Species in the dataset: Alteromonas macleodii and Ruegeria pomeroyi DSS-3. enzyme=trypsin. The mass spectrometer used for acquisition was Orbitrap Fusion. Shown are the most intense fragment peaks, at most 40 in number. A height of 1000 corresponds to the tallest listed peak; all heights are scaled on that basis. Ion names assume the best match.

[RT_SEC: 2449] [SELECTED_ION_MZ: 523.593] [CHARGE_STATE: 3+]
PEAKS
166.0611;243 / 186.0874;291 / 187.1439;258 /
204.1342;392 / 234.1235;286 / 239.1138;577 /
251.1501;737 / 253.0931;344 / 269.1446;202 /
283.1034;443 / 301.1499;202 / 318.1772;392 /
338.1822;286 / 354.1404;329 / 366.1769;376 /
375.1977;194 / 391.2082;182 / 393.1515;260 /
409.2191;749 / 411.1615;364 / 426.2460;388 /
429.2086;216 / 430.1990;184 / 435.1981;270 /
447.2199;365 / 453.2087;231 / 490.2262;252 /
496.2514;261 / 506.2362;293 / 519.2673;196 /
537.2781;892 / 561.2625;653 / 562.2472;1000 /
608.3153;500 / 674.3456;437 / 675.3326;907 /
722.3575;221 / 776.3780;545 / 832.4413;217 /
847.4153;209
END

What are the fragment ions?
- y2 +GK, 204.1342
- y3 +N, 318.1772
- y4 +E, 447.2199
- y5 +D, 562.2472
- y6 +L, 675.3326
- y7 +T, 776.3780
- y8 +A, 847.4153
- b2 +HT, 239.1138
- b3 +V, 338.1822
- b4 +A, 409.2191
- b5 +Q, 537.2781
- b5 2+, 269.1446
- b6 +A, 608.3153
- b7 +N, 722.3575
- y3-NH3, 301.1499
- y4-H2O, 429.2086
- b4-H2O, 391.2082
- b5-H2O, 519.2673
- int AN, 186.0874

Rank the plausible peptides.
HTVAQANATLDENGK, confident

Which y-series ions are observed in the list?
y2, y3, y4, y5, y6, y7 and y8.

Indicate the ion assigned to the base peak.
Identity of m/z 562.2472: y5 - the last 5 residues (DENGK), charge 1+.

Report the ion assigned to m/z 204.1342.
The m/z 204.1342 peak is y2, meaning the last 2 residues (GK), charge 1+.

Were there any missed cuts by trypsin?
It has none.